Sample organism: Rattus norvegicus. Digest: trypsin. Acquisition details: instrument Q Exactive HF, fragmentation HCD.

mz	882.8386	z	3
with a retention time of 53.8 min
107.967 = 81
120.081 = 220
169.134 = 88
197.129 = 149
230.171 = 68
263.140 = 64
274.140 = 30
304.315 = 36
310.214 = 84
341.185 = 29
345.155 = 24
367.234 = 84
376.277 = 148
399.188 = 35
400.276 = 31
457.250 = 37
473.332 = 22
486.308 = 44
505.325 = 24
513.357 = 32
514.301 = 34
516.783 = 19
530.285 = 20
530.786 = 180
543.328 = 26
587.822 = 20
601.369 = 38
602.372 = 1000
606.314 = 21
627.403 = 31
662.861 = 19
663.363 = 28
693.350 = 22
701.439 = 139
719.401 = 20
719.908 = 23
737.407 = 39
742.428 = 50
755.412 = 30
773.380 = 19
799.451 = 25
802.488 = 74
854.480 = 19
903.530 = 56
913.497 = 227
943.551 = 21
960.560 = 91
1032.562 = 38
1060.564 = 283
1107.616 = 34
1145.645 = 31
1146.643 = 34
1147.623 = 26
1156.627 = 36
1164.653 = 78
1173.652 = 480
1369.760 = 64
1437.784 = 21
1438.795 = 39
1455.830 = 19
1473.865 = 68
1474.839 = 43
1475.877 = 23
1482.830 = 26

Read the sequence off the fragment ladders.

A neutral mass of 2645.494 Da follows from the precursor at m/z 882.8386 with charge 3+.

From a start of water plus a proton (19.018), the y ions read from the C-terminal end:
y1 376.277: +357.259 = K(+229.16)
y2 505.325: +129.048 = E
y3 602.372: +97.047 = P
y4 701.439: +99.067 = V
y5 802.488: +101.049 = T
y6 903.530: +101.042 = T
y7 960.560: +57.030 = G
y8 1107.616: +147.056 = F
y9 1164.653: +57.037 = G
y 1473.865: +309.212 = unidentified residues
The last y ion falls 1172.64 short of MH+, which corresponds to unidentified residues

The b series is read from the N-terminus and starts from a proton (1.007):
b2 400.276: +399.269 = possibly A + V, or G + L/I, after taking off the terminal +229.16 (order not shown)
b3 513.357: +113.081 = L/I
b4 627.403: +114.046 = N
b5 742.428: +115.025 = D
b6 799.451: +57.023 = G
b7 913.497: +114.046 = N
b8 1060.564: +147.067 = F
b9 1173.652: +113.088 = L/I
b11 1369.760: +196.108 = possibly P + V (order not shown)
b12 1482.830: +113.070 = L/I

That gives <399.269>LNDGNFL<196.108>LGFGTTVPEK[+229.1629]; these steps do not settle the rest. I and L are not distinguished.

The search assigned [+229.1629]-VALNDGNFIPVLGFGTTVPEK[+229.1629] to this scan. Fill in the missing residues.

[+229.1629]-VA weighs 399.268, for the gap of 399.269.
PV weighs 196.121, for the gap of 196.108.
The peptide's calculated mass is 2645.483 Da.

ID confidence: confident
Peak assignments: {"376.277": "y1", "505.325": "y2", "602.372": "y3", "701.439": "y4", "802.488": "y5", "903.530": "y6", "960.560": "y7", "1107.616": "y8", "1164.653": "y9", "1473.865": "y12", "400.276": "b2", "513.357": "b3", "627.403": "b4", "742.428": "b5", "799.451": "b6", "913.497": "b7", "1060.564": "b8", "1173.652": "b9", "1369.760": "b11", "1482.830": "b12", "1146.643": "y9-H2O", "1147.623": "y9-NH3", "1455.830": "y12-H2O", "1156.627": "b9-NH3", "1032.562": "a8", "1145.645": "a9", "169.134": "PV-CO internal", "197.129": "PV internal", "310.214": "IPV internal", "367.234": "PVLG internal", "514.301": "PVLGF internal", "120.081": "immonium F", "230.171": "cleaved tag"}